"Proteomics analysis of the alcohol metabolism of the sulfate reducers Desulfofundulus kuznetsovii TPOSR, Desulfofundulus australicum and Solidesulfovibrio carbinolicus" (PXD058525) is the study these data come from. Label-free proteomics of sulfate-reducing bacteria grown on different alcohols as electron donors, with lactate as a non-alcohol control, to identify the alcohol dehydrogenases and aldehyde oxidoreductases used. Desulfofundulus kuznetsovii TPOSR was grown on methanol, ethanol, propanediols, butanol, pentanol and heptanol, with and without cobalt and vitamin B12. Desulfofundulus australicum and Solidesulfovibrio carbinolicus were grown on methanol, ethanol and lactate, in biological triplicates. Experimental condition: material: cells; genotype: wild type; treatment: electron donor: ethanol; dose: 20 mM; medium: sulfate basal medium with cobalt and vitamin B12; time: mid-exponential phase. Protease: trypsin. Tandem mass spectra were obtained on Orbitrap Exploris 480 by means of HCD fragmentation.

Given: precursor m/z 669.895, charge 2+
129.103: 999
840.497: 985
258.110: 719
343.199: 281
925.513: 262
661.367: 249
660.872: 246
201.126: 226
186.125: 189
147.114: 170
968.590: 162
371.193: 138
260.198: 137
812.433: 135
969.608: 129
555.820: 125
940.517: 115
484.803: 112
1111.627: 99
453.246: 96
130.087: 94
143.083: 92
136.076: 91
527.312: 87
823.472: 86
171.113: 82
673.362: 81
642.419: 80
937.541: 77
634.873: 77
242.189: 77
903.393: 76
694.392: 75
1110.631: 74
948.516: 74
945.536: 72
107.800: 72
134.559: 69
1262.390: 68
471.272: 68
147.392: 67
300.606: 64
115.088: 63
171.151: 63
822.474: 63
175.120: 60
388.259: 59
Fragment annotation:
ion	m/z
y1+ +K	147.11
y2+ +L	260.20
y3+ +Q	388.26
y8+	840.50
y9+ +K	968.59
y9++	484.80
b2+ +AA	143.08
b3+ +D	258.11
b4+ +I	371.19
y1-H2O+	129.10
y1-NH3+	130.09
y2-H2O+	242.19
y8-NH3+	823.47
a2+	115.09
a4+	343.20
precursor-NH3++	661.37
int. PGNAL	453.25
Best match: AADIKPGNALQLK (very high)
PTMs: none
Calculated mass: 1337.7667 Da
Share of listed intensity explained: 60%
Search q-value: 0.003
Precursor neutral mass: 1337.775 Da
Peptide ends: one end was not made by the enzyme